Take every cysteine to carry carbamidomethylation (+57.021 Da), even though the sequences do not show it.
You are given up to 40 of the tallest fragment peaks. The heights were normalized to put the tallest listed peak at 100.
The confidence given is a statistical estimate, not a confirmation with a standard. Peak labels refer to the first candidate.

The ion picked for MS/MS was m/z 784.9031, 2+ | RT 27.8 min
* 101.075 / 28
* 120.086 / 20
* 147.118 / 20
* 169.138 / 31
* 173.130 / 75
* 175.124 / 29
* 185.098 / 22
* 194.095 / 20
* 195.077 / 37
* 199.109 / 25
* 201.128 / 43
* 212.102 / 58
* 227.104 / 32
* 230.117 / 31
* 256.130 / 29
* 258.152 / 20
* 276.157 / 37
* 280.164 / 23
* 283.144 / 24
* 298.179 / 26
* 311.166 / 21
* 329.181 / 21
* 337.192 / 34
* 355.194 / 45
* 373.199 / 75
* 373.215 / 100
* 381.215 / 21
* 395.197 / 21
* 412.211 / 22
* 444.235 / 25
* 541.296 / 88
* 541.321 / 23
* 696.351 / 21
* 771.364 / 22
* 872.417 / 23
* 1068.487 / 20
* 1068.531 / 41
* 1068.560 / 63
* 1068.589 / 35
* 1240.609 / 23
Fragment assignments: 173.130 -> a2, 276.157 -> y2, 280.164 -> PVT-H2O internal, 298.179 -> PVT internal, 311.166 -> b3-H2O, 329.181 -> b3, 355.194 -> y3-H2O, 373.215 -> y3, 412.211 -> b4-H2O, 541.296 -> y5, 1068.560 -> y10
Leading candidate: TVQTAPVTTEPAPEK 90%
Chemical formula: C68H113N17O25 | Theoretical neutral mass: 1567.8094 Da | Observed mass: 1567.792 Da | Residues whose order the peaks leave open: T1-Q3, T4-A5, P6-E10, P11-A12, E14-K15

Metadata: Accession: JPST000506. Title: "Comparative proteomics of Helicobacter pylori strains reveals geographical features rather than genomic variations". The sample: organism: Helicobacter pylori. Cleavage enzyme: trypsin.